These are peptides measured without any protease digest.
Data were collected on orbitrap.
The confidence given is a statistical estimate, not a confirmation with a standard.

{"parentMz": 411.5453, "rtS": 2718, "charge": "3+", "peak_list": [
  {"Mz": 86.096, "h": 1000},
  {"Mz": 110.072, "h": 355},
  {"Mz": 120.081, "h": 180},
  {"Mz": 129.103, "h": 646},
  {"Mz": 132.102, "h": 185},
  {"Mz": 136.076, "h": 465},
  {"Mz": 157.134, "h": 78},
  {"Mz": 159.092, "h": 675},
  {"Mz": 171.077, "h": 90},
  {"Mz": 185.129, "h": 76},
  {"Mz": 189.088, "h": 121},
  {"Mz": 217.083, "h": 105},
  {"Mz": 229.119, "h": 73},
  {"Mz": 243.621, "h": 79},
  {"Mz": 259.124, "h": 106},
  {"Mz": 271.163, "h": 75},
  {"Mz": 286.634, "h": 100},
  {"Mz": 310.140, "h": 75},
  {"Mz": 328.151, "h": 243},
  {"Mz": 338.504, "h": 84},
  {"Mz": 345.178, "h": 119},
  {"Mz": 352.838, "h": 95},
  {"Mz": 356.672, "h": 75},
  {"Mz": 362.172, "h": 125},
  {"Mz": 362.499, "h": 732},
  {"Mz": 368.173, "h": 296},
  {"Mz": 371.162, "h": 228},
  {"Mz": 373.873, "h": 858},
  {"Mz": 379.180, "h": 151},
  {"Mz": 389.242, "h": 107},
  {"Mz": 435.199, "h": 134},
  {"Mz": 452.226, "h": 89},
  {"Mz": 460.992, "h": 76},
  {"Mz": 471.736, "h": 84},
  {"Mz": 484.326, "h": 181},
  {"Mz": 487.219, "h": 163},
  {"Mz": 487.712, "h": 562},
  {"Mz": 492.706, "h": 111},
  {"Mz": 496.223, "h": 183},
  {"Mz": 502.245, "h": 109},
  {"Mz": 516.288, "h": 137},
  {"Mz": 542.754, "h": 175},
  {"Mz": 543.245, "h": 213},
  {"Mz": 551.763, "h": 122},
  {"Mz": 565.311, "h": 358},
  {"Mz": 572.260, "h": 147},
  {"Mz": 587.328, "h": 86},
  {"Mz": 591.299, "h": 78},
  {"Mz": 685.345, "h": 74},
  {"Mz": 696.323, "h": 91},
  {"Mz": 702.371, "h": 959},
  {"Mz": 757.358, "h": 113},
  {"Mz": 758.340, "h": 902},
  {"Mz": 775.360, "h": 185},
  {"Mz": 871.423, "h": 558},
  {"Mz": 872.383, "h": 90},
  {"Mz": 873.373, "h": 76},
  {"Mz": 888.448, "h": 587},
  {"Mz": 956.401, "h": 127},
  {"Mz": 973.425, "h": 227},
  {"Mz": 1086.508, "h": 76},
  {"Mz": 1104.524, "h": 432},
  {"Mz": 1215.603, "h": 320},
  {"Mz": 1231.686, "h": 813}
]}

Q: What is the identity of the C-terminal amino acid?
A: That is leucine or isoleucine (L/I).

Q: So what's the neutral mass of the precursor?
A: With 1.00728 as the proton mass, (m/z − 1.00728) × 3 = 1231.614 Da.

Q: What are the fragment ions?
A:
86.096 → Imm-L/I
110.072 → Imm-H
132.102 → y1
136.076 → Imm-Y
159.092 → Imm-W
229.119 → y2-NH3
328.151 → b3-NH3
345.178 → b3
502.245 → y7++
542.754 → b8-NH3++
565.311 → y4
685.345 → y5-NH3
702.371 → y5
871.423 → y6-NH3
888.448 → y6
1086.508 → y8-H2O
1104.524 → y8

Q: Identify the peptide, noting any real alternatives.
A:
  KTDWHRYNL	0.99